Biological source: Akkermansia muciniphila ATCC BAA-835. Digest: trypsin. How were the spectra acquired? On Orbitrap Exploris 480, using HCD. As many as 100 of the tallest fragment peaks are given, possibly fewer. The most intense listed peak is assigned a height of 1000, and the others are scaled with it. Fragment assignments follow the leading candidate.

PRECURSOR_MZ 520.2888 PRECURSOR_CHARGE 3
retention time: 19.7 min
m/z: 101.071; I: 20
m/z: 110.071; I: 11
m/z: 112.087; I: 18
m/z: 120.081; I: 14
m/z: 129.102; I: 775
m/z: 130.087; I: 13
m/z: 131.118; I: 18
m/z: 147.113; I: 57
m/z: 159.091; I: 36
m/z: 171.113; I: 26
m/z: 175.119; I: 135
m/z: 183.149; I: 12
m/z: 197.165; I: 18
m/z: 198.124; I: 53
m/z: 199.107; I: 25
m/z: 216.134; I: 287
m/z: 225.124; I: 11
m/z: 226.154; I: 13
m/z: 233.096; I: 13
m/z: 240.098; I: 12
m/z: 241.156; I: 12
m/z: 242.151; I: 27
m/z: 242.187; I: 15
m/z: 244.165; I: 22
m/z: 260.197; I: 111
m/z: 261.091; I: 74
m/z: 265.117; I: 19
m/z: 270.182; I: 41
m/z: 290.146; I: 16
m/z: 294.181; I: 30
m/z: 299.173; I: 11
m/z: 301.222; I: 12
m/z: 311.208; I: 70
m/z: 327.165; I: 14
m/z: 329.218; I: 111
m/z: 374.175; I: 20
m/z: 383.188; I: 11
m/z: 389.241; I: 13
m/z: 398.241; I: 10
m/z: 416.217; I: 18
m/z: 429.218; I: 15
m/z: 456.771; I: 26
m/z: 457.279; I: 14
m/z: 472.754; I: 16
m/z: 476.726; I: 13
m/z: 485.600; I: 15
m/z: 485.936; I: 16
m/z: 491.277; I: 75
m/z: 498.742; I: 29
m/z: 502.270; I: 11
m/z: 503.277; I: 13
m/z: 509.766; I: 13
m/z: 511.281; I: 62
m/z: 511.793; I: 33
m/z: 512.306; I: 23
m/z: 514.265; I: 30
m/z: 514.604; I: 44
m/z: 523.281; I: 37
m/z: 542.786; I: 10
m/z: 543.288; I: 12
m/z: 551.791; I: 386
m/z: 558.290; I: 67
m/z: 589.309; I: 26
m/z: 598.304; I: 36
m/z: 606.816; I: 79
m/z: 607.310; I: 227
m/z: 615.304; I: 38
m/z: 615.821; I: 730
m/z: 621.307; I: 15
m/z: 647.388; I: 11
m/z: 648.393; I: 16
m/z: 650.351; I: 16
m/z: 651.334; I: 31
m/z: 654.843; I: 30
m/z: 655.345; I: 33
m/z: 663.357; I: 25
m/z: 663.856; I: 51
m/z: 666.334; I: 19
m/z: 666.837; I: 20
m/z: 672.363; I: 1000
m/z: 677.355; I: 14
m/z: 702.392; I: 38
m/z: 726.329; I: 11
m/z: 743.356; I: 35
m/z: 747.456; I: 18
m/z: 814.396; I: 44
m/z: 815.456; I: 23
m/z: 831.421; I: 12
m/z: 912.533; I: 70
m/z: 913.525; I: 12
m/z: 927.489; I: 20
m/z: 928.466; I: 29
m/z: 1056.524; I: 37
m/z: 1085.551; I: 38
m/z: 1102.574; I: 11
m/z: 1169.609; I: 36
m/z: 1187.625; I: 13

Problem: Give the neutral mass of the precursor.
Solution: With 1.00728 as the proton mass, (m/z − 1.00728) × 3 = 1557.845 Da.

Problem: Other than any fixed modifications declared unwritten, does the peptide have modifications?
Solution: No, none to report.

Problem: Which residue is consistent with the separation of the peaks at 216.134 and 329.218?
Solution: Peak-to-peak difference 113.084; matches leucine or isoleucine (L/I), residue mass 113.084.

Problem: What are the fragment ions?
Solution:
mz,ion
101.071,Imm-Q
112.087,Imm-R-NH3
159.091,Imm-W
175.119,y1
198.124,b2-H2O
199.107,b2-NH3
216.134,b2
242.151,internal IQ
242.187,internal KI
290.146,y2
299.173,b6-H2O²⁺
301.222,a3
311.208,b3-H2O
329.218,b3
416.217,y6²⁺
429.218,y3-NH3
457.279,b4
472.754,y7²⁺
491.277,y12³⁺
523.281,y8²⁺
542.786,y9-H2O²⁺
543.288,y9-H2O²⁺ isotope
551.791,y9²⁺
606.816,y10-H2O²⁺
607.310,y10-NH3²⁺
615.304,y4-NH3
615.821,y10²⁺
663.357,y11-H2O²⁺
663.856,y11-NH3²⁺
672.363,y11²⁺
743.356,y5-NH3
814.396,y6-NH3
831.421,y6
927.489,y7-NH3
1085.551,y9-NH3
1102.574,y9

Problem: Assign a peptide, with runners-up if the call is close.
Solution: SKIQGTLAQWRDR
Match confidence: high, 99%